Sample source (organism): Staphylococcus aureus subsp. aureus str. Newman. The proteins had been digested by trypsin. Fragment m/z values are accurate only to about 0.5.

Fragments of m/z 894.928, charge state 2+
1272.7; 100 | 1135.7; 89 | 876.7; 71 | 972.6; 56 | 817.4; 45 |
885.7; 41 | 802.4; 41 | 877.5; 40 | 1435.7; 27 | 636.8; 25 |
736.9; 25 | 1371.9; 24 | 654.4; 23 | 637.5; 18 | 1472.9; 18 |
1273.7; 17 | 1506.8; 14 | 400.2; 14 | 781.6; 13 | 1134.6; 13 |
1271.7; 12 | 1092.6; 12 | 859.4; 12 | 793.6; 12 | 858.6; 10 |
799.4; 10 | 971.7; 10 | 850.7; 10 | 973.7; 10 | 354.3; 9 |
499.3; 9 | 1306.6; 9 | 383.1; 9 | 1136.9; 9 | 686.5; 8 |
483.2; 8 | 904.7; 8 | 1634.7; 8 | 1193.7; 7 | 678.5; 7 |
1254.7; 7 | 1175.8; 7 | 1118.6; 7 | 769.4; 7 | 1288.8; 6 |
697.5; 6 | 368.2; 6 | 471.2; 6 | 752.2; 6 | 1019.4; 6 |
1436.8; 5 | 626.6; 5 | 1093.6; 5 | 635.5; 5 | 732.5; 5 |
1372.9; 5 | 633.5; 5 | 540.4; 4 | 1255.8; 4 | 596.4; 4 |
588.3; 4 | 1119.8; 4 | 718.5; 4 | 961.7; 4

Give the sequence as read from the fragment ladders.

The neutral mass of the precursor (m/z 894.928, 2+) is 1787.841 Da.

y ladder, read from the C-terminal end, beginning with water plus a proton (19.018):
y(n) 354.3: +335.3 = a gap of unknown composition
y(n) 483.2: +128.9 = E
y(n) 596.4: +113.2 = L/I
y(n) 697.5: +101.1 = T
y(n) 885.7: +188.2 = a gap (could be G + M, or S + T, in either order)
y(n) 972.6: +86.9 = S
y(n) 1135.7: +163.1 = Y
y(n) 1272.7: +137.0 = H
y(n) 1371.9: +99.2 = V
y(n) 1472.9: +101.0 = T
What is left from the last y ion to MH+: 315.9 = a gap (could be C(+57.02) + R, in either order)

b ladder as read from the N-terminus, with a proton (1.007) as the base:
b(n) 654.4: +653.4 = a gap of unknown composition
b(n) 817.4: +163.0 = Y
b(n) 904.7: +87.3 = S
b(n) 961.7: +57.0 = G
b(n) 1092.6: +130.9 = M
b(n) 1193.7: +101.1 = T
b(n) 1306.6: +112.9 = L/I
b(n) 1435.7: +129.1 = E
b(n) 1506.8: +71.1 = A
Subtracting water and the last b ion from MH+: 264.0 = a gap (could be T + Y, in either order)

So far the sequence reads [315.9 Da]TVHYSGMTLEA[264.0 Da], with masses in place of the unread parts. L = Leu or Ile.

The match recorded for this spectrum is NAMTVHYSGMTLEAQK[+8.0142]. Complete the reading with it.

The gap of 315.9 is NAM, calculated 316.121.
The gap of 264.0 is QK[+8.0142], calculated 264.168.
Its calculated mass is 1787.843 Da, and the precursor gives 1787.841.

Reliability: 0.98
Peaks accounted for: 354.3: y3; 400.2: b4-H2O; 483.2: y4; 499.3: b5-H2O; 596.4: y5; 626.6: a6; 654.4: b6; 686.5: y12++; 697.5: y6; 718.5: b13++; 736.9: y13++; 793.6: y14-H2O++; 799.4: b7-H2O; 802.4: y14++; 817.4: b7; 885.7: y8; 904.7: b8; 961.7: b9; 972.6: y9; 973.7: y9 M+1; 1092.6: b10; 1093.6: b10 M+1; 1118.6: y10-NH3; 1119.8: y10-NH3 M+1; 1135.7: y10; 1193.7: b11; 1254.7: y11-H2O; 1272.7: y11; 1273.7: y11 M+1; 1288.8: b12-H2O; 1306.6: b12; 1371.9: y12; 1372.9: y12 M+1; 1435.7: b13; 1436.8: b13 M+1; 1472.9: y13; 1506.8: b14